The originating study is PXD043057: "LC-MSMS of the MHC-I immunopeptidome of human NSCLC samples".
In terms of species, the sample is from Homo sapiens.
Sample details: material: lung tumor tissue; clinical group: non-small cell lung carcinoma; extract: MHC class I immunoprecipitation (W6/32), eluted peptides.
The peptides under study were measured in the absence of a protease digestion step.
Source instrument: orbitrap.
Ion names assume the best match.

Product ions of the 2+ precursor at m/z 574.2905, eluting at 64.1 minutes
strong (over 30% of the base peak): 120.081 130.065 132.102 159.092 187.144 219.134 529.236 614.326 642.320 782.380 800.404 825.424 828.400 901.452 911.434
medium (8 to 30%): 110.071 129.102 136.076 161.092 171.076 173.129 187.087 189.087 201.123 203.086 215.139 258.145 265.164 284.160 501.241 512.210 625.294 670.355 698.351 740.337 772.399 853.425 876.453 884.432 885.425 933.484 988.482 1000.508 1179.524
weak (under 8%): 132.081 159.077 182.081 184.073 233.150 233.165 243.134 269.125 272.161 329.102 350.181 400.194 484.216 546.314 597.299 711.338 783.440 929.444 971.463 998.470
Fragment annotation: 132.10 -> y1; 159.09 -> W immonium; 201.12 -> y2-H2O; 219.13 -> y2; 269.13 -> b2-NH3; 400.19 -> b3; 501.24 -> a4; 512.21 -> b4-NH3; 529.24 -> b4; 614.33 -> a5; 625.29 -> b5-NH3; 642.32 -> b5; 800.40 -> a6; 828.40 -> b6; 901.45 -> a7; 911.43 -> b7-H2O; 929.44 -> b7; 998.47 -> b8-H2O
Sequence: RENELWTSL (99%)
Molecular formula: C50H78N14O17 | Theoretical neutral mass: 1146.5669 Da | Precursor mass error: -0.4 ppm | Intensity explained: 49% | Taxon: Homo sapiens | Neutral mass: 1146.566 Da | Residues the ladder does not order: R1-N3